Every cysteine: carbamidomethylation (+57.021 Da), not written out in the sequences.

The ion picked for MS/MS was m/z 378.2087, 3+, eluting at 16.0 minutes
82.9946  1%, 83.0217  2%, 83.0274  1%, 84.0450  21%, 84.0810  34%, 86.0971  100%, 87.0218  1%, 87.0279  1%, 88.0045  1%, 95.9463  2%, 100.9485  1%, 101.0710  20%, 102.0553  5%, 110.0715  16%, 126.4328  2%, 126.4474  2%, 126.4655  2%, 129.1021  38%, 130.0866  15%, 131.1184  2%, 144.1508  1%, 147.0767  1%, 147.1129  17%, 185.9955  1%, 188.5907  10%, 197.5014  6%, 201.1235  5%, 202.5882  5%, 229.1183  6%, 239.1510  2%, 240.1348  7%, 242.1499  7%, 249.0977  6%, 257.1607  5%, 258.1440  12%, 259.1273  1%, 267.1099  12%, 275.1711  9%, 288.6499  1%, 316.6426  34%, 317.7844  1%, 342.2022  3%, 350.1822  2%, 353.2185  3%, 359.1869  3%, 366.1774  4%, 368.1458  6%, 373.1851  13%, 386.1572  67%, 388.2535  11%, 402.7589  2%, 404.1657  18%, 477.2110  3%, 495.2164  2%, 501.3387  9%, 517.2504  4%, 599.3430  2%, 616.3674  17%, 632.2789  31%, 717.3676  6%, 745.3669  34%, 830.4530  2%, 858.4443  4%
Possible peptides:
  HEHLDLLQK | very high
Modified residues: none
Chemical formula: C50H81N15O15
Calculated monoisotopic mass: 1131.6037 Da
Error: +0.5 ppm
Intensity explained: 90%
Bonds covered: 7 of 8
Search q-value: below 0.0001
Interpreted peaks:
mz,ion
86.10,immonium L/I
386.16,b3-H2O+
129.10,y1-H2O+
316.64,b5++
84.08,immonium K-NH3
745.37,b6+
632.28,b5+
84.05,immonium E-H2O
101.07,immonium Q
404.17,b3+
616.37,y5+
147.11,y1+
110.07,immonium H
130.09,y1-NH3+
373.19,b6++
258.14,y2-NH3+
267.11,b2+
388.25,y3+
501.34,y4+
275.17,y2+
242.15,internal LQ
249.10,b2-H2O+
229.12,internal LD
717.37,a6+
202.59,b3++
257.16,y2-H2O+
201.12,internal LD-CO
102.06,immonium E
858.44,b7+
517.25,b4+
366.18,internal HLD
342.20,internal LDL
495.22,internal EHLD
599.34,y5-NH3+
830.45,a7+
259.13,b4++

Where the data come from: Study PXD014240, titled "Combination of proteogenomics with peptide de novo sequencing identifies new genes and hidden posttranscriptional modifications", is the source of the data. Organism(s): Sordaria macrospora. Peptides were produced with trypsin as the protease.